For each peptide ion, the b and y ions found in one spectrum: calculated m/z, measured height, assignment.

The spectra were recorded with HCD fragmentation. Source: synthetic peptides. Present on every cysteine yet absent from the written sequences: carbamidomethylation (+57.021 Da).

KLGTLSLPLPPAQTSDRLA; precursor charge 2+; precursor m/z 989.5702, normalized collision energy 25
1265.685, Intensität 100 y12
713.456, Intensität 98 b7
1055.548, Intensität 84 y10
923.592, Intensität 55 b9
945.046, Intensität 19 b18²⁺
513.340, Intensität 16 b5
359.240, Intensität 15 y3
600.372, Intensität 14 b6
888.504, Intensität 9 b17²⁺
1378.769, Intensität 7 y13
868.981, Intensität 6 y17²⁺
925.523, Intensität 6 y18²⁺
958.495, Intensität 6 y9
1465.801, Intensität 6 y14
662.347, Intensität 5 y6
1020.645, Intensität 5 b10
1168.632, Intensität 5 y11
810.508, Intensität 4 b8
400.255, Intensität 3 b4
242.186, Intensität 2 b2
633.346, Intensität 2 y12²⁺

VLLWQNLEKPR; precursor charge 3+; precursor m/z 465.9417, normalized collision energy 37
756.436, Intensität 100 y6
884.495, Intensität 91 y7
272.172, Intensität 85 y2
213.160, Intensität 44 b2
400.267, Intensität 41 y3
529.309, Intensität 41 y4
642.393, Intensität 32 y5
1070.574, Intensität 22 y8
535.791, Intensität 20 y8²⁺
175.119, Intensität 16 y1
442.751, Intensität 8 y7²⁺
592.333, Intensität 6 y9²⁺
378.722, Intensität 5 y6²⁺
321.700, Intensität 2 y5²⁺
648.875, Intensität 2 y10²⁺

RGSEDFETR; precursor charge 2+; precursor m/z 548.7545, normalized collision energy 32
545.231, Intensität 100 b5
552.278, Intensität 72 y4
821.342, Intensität 71 b7
276.167, Intensität 60 y2
175.119, Intensität 46 y1
940.401, Intensität 35 y8
922.390, Intensität 23 b8
692.300, Intensität 17 b6
430.204, Intensität 10 b4
667.305, Intensität 10 y5
883.379, Intensität 5 y7

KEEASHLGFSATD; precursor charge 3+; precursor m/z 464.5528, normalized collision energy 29
134.045, Intensität 100 y1
543.764, Intensität 53 b10²⁺
235.092, Intensität 47 y2
579.283, Intensität 36 b11²⁺
500.248, Intensität 32 b9²⁺
426.714, Intensität 31 b8²⁺
682.315, Intensität 19 b6
341.661, Intensität 16 b6²⁺
398.203, Intensität 10 b7²⁺
629.807, Intensität 8 b12²⁺
795.400, Intensität 7 b7
852.421, Intensität 7 b8
258.145, Intensität 4 b2
545.257, Intensität 4 b5
1086.521, Intensität 4 b10

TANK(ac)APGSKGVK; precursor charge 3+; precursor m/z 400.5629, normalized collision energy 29
672.404, Intensität 100 y7
743.441, Intensität 37 y8
173.092, Intensität 27 b2
336.706, Intensität 26 y7²⁺
514.298, Intensität 16 y10²⁺
147.113, Intensität 13 y1
575.351, Intensität 12 y6
372.224, Intensität 10 y8²⁺
457.241, Intensität 9 b4
549.817, Intensität 8 y11²⁺
303.203, Intensität 7 y3
457.277, Intensität 6 y9²⁺
518.330, Intensität 4 y5
527.288, Intensität 4 b11²⁺
287.135, Intensität 3 b3
431.298, Intensität 3 y4
528.278, Intensität 3 b5
913.547, Intensität 3 y9
229.124, Intensität 1 b4²⁺
246.181, Intensität 1 y2

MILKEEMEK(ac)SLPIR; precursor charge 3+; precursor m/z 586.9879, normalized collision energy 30
585.372, Intensität 100 y5
385.256, Intensität 85 y3
757.916, Intensität 74 y12²⁺
755.477, Intensität 35 y6
498.340, Intensität 27 y4
701.374, Intensität 24 y11²⁺
245.132, Intensität 23 b2
814.458, Intensität 18 y13²⁺
1273.646, Intensität 18 y10
884.520, Intensität 16 y7
175.119, Intensität 15 y1
1004.479, Intensität 13 b8
193.132, Intensität 12 y3²⁺
744.396, Intensität 12 b6
875.437, Intensität 12 b7
378.242, Intensität 8 y6²⁺
631.312, Intensität 8 b10²⁺
1015.560, Intensität 7 y8
1144.603, Intensität 7 y9
587.796, Intensität 3 b9²⁺
615.353, Intensität 3 b5
288.203, Intensität 2 y2
358.216, Intensität 2 b3
1261.617, Intensität 2 b10

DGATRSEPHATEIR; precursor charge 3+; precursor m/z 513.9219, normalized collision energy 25
412.225, Intensität 100 y7²⁺
717.316, Intensität 61 b7
589.330, Intensität 32 y5
476.218, Intensität 29 b9²⁺
626.781, Intensität 25 b12²⁺
288.203, Intensität 22 y2
518.293, Intensität 16 y4
511.736, Intensität 14 b10²⁺
363.698, Intensität 8 y6²⁺
648.836, Intensität 4 y11²⁺
726.389, Intensität 4 y6
814.369, Intensität 4 b8
175.119, Intensität 3 y1
562.260, Intensität 3 b11²⁺
173.056, Intensität 2 b2
244.093, Intensität 2 b3
407.688, Intensität 2 b8²⁺
417.246, Intensität 2 y3
683.323, Intensität 2 b13²⁺
684.355, Intensität 2 y12²⁺

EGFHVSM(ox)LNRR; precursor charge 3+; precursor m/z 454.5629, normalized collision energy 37
175.119, Intensität 100 y1
446.245, Intensität 86 y7²⁺
396.711, Intensität 45 y6²⁺
514.775, Intensität 41 y8²⁺
187.071, Intensität 27 b2
279.677, Intensität 14 y4²⁺
445.263, Intensität 14 y3
471.199, Intensität 14 b4
558.347, Intensität 9 y4
223.135, Intensität 5 y3²⁺

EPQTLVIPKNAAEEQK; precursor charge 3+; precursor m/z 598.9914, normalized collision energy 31
507.764, Intensität 100 y9²⁺
1014.521, Intensität 48 y9
564.306, Intensität 38 y10²⁺
789.374, Intensität 26 y7
720.906, Intensität 25 y13²⁺
670.383, Intensität 20 y12²⁺
613.841, Intensität 19 y11²⁺
459.238, Intensität 9 y8²⁺
604.294, Intensität 9 y5
784.936, Intensität 9 y14²⁺
275.171, Intensität 8 y2
675.331, Intensität 8 y6
917.469, Intensität 6 y8
147.113, Intensität 5 y1
1127.605, Intensität 5 y10
404.214, Intensität 3 y3
668.361, Intensität 2 b6
1226.674, Intensität 2 y11

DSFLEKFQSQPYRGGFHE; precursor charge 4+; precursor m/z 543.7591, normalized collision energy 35
608.301, Intensität 100 y15³⁺
657.323, Intensität 65 y16³⁺
726.836, Intensität 65 y12²⁺
527.592, Intensität 60 y13³⁺
148.060, Intensität 56 y1
203.066, Intensität 55 b2
481.728, Intensität 54 y8²⁺
570.606, Intensität 45 y14³⁺
285.119, Intensität 34 y2
589.273, Intensität 33 y10²⁺
653.302, Intensität 33 y11²⁺
790.884, Intensität 31 y13²⁺
962.448, Intensität 21 y8
855.405, Intensität 18 y14²⁺
350.135, Intensität 12 b3
654.317, Intensität 11 b11²⁺
546.231, Intensität 6 y5
686.334, Intensität 5 y17³⁺
911.947, Intensität 4 y15²⁺
1177.538, Intensität 4 y10
433.201, Intensität 3 y7²⁺
463.219, Intensität 3 b4
321.487, Intensität 2 y8³⁺
351.670, Intensität 2 y6²⁺
432.188, Intensität 2 y3
545.757, Intensität 2 y9²⁺
865.395, Intensität 2 y7
434.216, Intensität 1 b7²⁺
1090.506, Intensität 1 y9